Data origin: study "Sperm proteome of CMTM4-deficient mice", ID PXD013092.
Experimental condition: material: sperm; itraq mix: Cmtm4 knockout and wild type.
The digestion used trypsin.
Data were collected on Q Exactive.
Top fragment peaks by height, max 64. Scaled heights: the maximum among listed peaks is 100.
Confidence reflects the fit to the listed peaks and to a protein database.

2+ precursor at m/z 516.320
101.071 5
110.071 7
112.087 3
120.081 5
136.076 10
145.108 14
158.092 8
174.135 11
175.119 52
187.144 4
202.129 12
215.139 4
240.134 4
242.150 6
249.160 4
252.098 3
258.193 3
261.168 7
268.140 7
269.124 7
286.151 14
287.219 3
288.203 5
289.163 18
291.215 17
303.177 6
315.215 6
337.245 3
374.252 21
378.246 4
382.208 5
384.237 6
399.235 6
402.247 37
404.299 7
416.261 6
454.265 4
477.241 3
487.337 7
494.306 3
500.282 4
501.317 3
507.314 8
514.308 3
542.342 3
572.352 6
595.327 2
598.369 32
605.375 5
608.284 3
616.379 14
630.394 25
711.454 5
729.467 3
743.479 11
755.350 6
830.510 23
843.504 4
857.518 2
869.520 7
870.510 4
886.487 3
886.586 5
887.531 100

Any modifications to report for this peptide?
Yes. The peptide carries the following: an iTRAQ 4-plex tag on the N-terminus.

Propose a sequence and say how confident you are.
[iTRAQ4plex]-GSLLTLQR
Confidence in the match: confident, 99%

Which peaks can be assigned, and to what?
y1 (175.119) | y2 (303.177) | y3 (416.261) | y5 (630.394) | y6 (743.479) | y7 (830.510) | b1 (202.129) | b2 (289.163) | b3 (402.247) | b5 (616.379) | b6 (729.467) | b7 (857.518) | y1-NH3 (158.092) | y2-NH3 (286.151) | y3-NH3 (399.235) | y4-NH3 (500.282) | b3-H2O (384.237) | b5-H2O (598.369) | b6-H2O (711.454) | a1 (174.135) | a2 (261.168) | a3 (374.252) | precursor-H2O^2 (507.314) | int(LT-CO) (187.144) | int(LT) (215.139) | int(LQ) (242.150) | immonium Q (101.071) | immonium R-NH3 (112.087) | cleaved tag (145.108)

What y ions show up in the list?
y1, y2, y3, y5, y6 and y7.